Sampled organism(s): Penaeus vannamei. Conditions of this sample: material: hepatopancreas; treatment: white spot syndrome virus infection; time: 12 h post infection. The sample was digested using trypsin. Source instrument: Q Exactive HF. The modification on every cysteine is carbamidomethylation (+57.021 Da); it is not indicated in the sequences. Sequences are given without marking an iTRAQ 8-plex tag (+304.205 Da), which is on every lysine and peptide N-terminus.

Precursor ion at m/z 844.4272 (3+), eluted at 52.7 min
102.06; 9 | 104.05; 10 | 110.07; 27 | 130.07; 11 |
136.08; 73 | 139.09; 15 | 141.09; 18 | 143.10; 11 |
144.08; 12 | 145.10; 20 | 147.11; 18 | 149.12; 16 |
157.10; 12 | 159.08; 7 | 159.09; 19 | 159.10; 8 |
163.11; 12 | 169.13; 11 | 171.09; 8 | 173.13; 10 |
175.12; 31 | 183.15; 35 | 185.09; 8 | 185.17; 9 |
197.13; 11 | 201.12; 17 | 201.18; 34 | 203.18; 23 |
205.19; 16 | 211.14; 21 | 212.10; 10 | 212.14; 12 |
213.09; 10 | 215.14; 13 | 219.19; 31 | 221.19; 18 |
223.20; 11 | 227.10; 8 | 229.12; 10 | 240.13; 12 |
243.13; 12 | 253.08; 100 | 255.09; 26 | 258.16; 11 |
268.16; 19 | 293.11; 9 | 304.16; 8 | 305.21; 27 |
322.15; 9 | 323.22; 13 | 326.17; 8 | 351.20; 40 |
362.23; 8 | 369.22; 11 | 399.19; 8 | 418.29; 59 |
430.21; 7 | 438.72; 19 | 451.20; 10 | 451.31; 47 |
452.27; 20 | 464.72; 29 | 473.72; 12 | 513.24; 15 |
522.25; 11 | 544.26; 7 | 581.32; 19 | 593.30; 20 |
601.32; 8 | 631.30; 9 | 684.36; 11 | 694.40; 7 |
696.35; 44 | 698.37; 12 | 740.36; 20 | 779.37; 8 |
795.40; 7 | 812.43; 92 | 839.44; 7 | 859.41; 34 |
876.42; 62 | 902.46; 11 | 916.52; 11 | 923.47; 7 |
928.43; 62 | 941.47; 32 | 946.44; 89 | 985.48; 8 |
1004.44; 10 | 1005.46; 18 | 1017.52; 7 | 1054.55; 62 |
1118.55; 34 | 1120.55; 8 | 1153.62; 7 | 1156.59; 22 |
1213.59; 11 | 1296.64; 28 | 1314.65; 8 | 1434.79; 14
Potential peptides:
1) FEDYSPIGTVIEPNTLEM(ox)R (confidence 99%)
Chemical formula: C105[13C]7H175N26[15N]O37S
Monoisotopic mass: 2530.2568 Da
Error: +1.2 ppm
Matched intensity: 42%
Cleavages seen: 14 of 18
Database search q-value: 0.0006
Measured neutral mass: 2530.260 Da
Stretches of unproven order: F1-E2, P6-I7, N14-L16
Interpreted peaks:
  102.06 imm(E)
  104.05 imm(M)
  136.08 imm(Y)
  175.12 y1+
  258.16 y2-CH4SO+
  268.16 PIG internal
  322.15 y2+
  369.22 PIGT internal
  430.21 y7-NH3++
  438.72 y7++
  451.20 y3+
  581.32 b2+
  696.35 b3+
  779.37 y6+
  812.43 y7-CH4SO+
  859.41 b4+
  876.42 y7+
  928.43 b5-H2O+
  941.47 y8-CH4SO+
  946.44 b5+
  1005.46 y8+
  1054.55 y9-CH4SO+
  1118.55 y9+
  1153.62 y10-CH4SO+
  1156.59 b7+
  1213.59 b8+
  1296.64 b9-H2O+
  1314.65 b9+